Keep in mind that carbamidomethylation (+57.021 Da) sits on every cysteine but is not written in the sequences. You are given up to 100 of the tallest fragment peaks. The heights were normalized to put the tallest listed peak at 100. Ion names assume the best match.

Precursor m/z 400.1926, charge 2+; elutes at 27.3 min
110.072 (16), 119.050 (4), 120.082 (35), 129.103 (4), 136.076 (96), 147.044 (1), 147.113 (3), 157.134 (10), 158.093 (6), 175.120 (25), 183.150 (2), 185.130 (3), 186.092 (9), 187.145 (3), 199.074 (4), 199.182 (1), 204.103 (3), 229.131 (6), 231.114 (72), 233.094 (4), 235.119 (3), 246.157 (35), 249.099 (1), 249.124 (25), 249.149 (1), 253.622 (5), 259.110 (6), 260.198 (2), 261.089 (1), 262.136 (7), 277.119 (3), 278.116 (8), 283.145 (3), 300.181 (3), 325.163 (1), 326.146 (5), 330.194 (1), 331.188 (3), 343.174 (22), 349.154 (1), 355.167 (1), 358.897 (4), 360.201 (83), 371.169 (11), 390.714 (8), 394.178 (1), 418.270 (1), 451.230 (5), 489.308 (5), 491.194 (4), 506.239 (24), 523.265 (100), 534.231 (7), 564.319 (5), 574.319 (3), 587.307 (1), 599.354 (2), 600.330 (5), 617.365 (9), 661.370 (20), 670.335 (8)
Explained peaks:
y4	523.265
imm(Y)	136.076
y3	360.201
y2	246.157
imm(F)	120.082
a2	249.124
y1	175.120
y4-NH3	506.239
y3-NH3	343.174
internal-YN	278.116
y5	670.335
y4++	262.136
b2-H2O	259.110
y2-NH3	229.131
y1-NH3	158.093
y4-NH3++	253.622
b2	277.119
internal-YNA	349.154
Likeliest peptide: EFYNAR - very strong
Mods: none; Molecular formula: C36H50N10O11; Explained intensity: 66%; Bonds covered: 5 of 5; Protein match: Smad nuclear-interacting protein 1 (SNIP1, Q8TAD8); Organism: Homo sapiens

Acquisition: Sample species: Homo sapiens. The digestion used trypsin. The technique used to fragment the peptides was HCD.